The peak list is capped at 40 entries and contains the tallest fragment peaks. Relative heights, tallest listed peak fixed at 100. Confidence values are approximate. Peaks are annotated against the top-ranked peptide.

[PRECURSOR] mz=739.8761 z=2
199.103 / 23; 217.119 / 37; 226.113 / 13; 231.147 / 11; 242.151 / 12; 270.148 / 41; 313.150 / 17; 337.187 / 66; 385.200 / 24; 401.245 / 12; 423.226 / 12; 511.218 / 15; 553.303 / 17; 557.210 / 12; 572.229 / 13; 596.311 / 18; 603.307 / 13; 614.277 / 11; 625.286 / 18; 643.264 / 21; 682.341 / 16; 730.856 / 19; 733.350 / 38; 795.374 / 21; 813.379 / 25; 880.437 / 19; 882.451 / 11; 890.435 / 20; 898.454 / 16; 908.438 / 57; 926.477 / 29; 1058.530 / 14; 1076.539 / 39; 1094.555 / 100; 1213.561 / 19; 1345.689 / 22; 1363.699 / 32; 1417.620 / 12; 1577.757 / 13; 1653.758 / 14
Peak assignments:
| m/z | ion |
|---|---|
| 217.119 | y2 +TP |
| 553.303 | y6 |
| 313.150 | b3 +TPN |
| 625.286 | b6 +PNT |
| 813.379 | b8 +TS |
| 926.477 | b9 +L |
| 1094.555 | b11 +PA |
| 1363.699 | b14 +PAT |
| 270.148 | y3-H2O |
| 795.374 | b8-H2O |
| 908.438 | b9-H2O |
| 1076.539 | b11-H2O |
| 1345.689 | b14-H2O |
| 337.187 | internal-PAPA |
Best hit: TPNPNTTSLPAPATP
Certainty: 99%
Monoisotopic mass: 1477.7413 Da
Error: -2.5 ppm
Backbone bonds with an ion: 7 of 14
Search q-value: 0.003
Protein: NEDD4-like E3 ubiquitin-protein ligase WWP2 (WWP2, O00308)
Position in protein: 264-278
Order not shown by the fragments: T1-N3, P4-T6, T7-S8, P10-A11, P12-A13

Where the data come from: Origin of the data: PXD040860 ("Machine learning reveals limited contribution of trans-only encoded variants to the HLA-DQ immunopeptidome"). Species of origin: Homo sapiens. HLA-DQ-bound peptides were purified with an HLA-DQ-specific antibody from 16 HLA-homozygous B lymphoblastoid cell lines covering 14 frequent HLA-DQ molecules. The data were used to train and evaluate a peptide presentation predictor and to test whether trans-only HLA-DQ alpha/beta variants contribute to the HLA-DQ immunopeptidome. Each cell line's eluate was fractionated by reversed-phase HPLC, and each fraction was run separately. Experimental condition: run type: fraction series; strain: IHW09052; material: HLA-homozygous B lymphoblastoid cells; medium: RPMI with 15% fetal bovine serum and sodium pyruvate; extract: HLA-DQ-bound peptides (SPVL3 antibody affinity eluate); fraction: RP-HPLC fraction 19. No protease digestion was performed before the peptides were measured. Acquired on TripleTOF 5600.